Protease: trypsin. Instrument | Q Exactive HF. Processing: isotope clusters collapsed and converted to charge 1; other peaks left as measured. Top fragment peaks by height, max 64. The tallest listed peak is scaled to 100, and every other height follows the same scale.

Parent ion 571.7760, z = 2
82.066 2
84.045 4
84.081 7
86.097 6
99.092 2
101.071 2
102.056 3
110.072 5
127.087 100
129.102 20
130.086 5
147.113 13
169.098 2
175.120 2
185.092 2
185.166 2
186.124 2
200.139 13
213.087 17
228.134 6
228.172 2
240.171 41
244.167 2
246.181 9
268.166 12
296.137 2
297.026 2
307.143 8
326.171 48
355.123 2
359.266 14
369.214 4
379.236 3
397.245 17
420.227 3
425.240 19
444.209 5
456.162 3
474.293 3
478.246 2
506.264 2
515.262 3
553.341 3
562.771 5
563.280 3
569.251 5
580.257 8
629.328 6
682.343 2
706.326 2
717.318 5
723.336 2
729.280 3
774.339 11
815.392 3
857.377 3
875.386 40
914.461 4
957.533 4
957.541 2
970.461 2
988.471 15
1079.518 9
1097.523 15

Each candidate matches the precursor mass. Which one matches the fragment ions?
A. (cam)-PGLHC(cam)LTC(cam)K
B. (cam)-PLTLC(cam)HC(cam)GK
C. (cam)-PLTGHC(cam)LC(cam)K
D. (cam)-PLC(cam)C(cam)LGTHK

C; (cam)-PLTGHC(cam)LC(cam)K.

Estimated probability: 85%
Fragment ions:
| m/z | ion |
|---|---|
| 84.081 | imm K-NH3 |
| 86.097 | imm L/I |
| 110.072 | imm H |
| 127.087 | a1 |
| 129.102 | y1-H2O |
| 130.086 | y1-NH3 |
| 147.113 | y1 |
| 240.171 | a2 |
| 268.166 | b2 |
| 296.137 | internal TGH |
| 307.143 | y2 |
| 369.214 | b3 |
| 420.227 | y3 |
| 562.771 | parent-H2O++ |
| 580.257 | y4 |
| 717.318 | y5 |
| 774.339 | y6 |
| 857.377 | y7-H2O |
| 875.386 | y7 |
| 970.461 | y8-H2O |
| 988.471 | y8 |